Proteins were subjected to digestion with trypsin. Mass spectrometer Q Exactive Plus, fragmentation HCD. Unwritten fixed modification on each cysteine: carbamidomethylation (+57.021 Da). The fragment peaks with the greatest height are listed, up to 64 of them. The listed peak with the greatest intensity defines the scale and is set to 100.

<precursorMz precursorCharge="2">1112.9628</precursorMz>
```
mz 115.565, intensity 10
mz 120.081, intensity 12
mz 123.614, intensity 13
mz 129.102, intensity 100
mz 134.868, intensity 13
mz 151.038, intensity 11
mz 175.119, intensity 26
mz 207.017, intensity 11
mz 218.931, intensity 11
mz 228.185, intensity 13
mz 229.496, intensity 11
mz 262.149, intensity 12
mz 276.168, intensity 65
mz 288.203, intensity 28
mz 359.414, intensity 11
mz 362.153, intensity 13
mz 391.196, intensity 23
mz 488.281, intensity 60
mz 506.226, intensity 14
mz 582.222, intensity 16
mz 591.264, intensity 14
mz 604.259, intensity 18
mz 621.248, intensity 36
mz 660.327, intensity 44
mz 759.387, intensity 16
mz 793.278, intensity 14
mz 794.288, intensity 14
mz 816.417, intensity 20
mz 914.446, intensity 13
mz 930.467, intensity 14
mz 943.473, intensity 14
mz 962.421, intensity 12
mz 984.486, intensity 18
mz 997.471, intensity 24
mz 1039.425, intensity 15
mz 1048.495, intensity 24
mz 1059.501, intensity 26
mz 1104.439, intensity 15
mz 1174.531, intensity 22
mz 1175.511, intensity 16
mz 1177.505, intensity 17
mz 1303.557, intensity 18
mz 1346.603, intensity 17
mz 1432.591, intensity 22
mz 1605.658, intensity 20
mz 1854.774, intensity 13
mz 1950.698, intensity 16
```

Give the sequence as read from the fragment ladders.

The precursor, m/z 1112.9628 with charge state 2+, has neutral mass 2223.911 Da.

Beginning at water plus a proton (19.018), read the y ions from the C-terminus:
y1 175.119: +156.101 = R
y2 288.203: +113.084 = L/I
y4 488.281: +200.078 = a gap that may be A + E (this step gives no order)
y6 660.327: +172.046 = a gap that may be D + G (this step gives no order)
y7 759.387: +99.060 = V
y8 816.417: +57.030 = G
y9 930.467: +114.050 = N
y10 1059.501: +129.034 = E
y11 1174.531: +115.030 = D
y12 1303.557: +129.026 = E
y13 1432.591: +129.034 = E
Final y -> MH+: 792.33 = a gap that this step does not resolve

Start at 1.007 (a proton) and follow the b series from the N-terminus:
b2 276.168: +275.161 = a gap that may be F + K (this step gives no order)
b3 391.196: +115.028 = D
b4 506.226: +115.030 = D
b5 621.248: +115.022 = D

From b 621.248, y 1432.591 and the neutral mass: 172.09 = a gap that may be A + T (this step gives no order)

Partial sequence: <gap 275.161>DDD<gap 172.09>EEDENGV<gap 172.046><gap 200.078>LR. L is written for L/I.

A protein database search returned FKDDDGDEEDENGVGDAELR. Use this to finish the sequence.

Gap 275.161 -> FK (275.163)
Gap 172.09 -> GD (172.048)
Gap 172.046 -> GD (172.048)
Gap 200.078 -> AE (200.080)
Total: 2223.904 Da calculated, 2223.911 Da from the precursor.

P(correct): 0.99
Ions assigned:
| m/z | ion |
|---|---|
| 276.17 | b2 |
| 488.28 | y4 |
| 660.33 | y6 |
| 621.25 | b5 |
| 288.20 | y2 |
| 1059.50 | y10 |
| 175.12 | y1 |
| 391.20 | b3 |
| 1174.53 | y11 |
| 1432.59 | y13 |
| 816.42 | y8 |
| 1303.56 | y12 |
| 759.39 | y7 |
| 1104.44 | precursor-NH3++ |
| 1039.43 | y19++ |
| 506.23 | b4 |
| 930.47 | y9 |
| 120.08 | F immonium |